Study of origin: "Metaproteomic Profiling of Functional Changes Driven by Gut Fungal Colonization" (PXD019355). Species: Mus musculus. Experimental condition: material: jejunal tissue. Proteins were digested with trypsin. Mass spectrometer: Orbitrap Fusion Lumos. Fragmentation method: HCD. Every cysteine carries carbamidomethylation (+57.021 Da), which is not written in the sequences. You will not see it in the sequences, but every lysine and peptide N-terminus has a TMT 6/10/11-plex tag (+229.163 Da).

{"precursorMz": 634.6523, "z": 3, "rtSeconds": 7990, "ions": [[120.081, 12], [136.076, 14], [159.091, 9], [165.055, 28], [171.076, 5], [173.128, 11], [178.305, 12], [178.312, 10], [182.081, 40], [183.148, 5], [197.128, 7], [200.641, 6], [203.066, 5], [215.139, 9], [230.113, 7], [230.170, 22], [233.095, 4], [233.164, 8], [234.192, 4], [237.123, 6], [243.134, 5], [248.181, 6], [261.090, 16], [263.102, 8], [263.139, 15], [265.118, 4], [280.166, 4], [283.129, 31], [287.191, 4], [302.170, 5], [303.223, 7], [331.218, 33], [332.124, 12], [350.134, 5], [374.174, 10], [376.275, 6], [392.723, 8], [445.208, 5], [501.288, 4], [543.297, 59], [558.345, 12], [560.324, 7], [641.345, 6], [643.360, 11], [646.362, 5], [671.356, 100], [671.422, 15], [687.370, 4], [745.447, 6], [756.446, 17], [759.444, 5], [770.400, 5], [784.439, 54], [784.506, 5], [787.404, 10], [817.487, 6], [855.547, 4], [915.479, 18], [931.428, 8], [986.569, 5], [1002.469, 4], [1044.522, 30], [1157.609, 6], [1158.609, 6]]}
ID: TPDQIMELFDSITY
Chance of being right: 0.99
Lower-ranked matches: none
Mods: only the fixed ones; Chemical formula: C83[13C]4H133N16[15N]O28S; Calculated mass: 1900.9331 Da; Bonds covered: 9 of 13; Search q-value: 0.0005; Source protein: Aminopeptidase N (Anpep, P97449); Measured neutral mass: 1900.935 Da
Identified fragments: imm F at 120.08 | imm Y at 136.08 | y1 at 182.08 | int IT-H2O at 197.13 | int DS at 203.07 | int IT at 215.14 | whole tag at 230.17 | int ME-CO at 233.10 | int EL at 243.13 | int ME at 261.09 | int FD at 263.10 | y2-H2O at 265.12 | y2 at 283.13 | int SIT at 302.17 | a1 at 303.22 | b1 at 331.22 | int FDS-H2O at 332.12 | int FDS at 350.13 | int IME at 374.17 | b3 at 543.30 | a4 at 643.36 | b4 at 671.36 | a5 at 756.45 | b5 at 784.44 | b6 at 915.48 | b7 at 1044.52 | b8 at 1157.61 | b8 iso1 at 1158.61